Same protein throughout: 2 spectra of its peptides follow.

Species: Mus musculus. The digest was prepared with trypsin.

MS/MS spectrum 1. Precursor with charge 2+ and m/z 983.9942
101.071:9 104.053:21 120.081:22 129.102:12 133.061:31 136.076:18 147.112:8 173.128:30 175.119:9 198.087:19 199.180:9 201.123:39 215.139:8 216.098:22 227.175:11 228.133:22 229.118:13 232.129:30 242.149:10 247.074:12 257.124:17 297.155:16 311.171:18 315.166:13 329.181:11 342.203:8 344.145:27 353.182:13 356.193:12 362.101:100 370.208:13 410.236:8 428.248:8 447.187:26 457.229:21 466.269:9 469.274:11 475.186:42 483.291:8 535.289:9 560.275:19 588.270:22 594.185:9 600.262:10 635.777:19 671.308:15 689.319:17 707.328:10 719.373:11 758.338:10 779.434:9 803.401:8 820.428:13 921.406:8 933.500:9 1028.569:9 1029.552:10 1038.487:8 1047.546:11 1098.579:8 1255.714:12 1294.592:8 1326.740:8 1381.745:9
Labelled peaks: 133.06 y1, 232.13 y2, 1028.57 y9, 247.07 b2, 362.10 b3, 475.19 b4, 588.27 b5, 689.32 b6, 1038.49 b9, 1294.59 b11, 315.17 y3-H2O, 671.31 b6-H2O, 758.34 b7-H2O, 921.41 b8-H2O, 560.28 a5, 311.17 LNT-H2O internal, 329.18 LNT internal, 342.20 DLL internal, 344.15 DDL internal, 356.19 VQQ internal, 370.21 QQL internal, 428.25 LNTV internal, 457.23 DDLL internal, 469.27 VQQL internal, 483.29 QQLL internal, 101.07 immonium Q, 104.05 immonium M, 136.08 immonium Y
Call: MDDLLTSYVQQLLNTVN, 99%

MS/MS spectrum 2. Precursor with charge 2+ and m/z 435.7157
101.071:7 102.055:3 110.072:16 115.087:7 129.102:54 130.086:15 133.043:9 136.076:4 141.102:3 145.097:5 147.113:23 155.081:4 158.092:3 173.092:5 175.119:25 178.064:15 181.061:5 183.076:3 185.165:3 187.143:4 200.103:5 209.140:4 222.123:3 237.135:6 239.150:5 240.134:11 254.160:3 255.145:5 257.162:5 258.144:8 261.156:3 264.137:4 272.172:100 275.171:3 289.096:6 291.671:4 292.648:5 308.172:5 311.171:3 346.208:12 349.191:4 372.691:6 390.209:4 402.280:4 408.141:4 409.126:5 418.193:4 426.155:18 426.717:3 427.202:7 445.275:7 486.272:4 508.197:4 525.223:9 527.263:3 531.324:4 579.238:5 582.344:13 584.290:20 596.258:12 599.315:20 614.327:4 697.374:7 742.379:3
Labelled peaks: 147.11 y1, 275.17 y2, 346.21 y3, 445.28 y4, 291.67 y5^2, 289.10 b2, 426.16 b3, 525.22 b4, 596.26 b5, 129.10 y1-H2O, 130.09 y1-NH3, 257.16 y2-H2O, 258.14 y2-NH3, 408.14 b3-H2O, 409.13 b3-NH3, 508.20 b4-NH3, 579.24 b5-NH3, 133.04 a1, 427.20 parent-NH3^2, 308.17 HVA internal, 101.07 immonium Q, 110.07 immonium H
Call: C[Carbamidomethyl]QHVAQK, 99%

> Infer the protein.
Unconventional myosin-VIIb (Myo7b, Q99MZ6).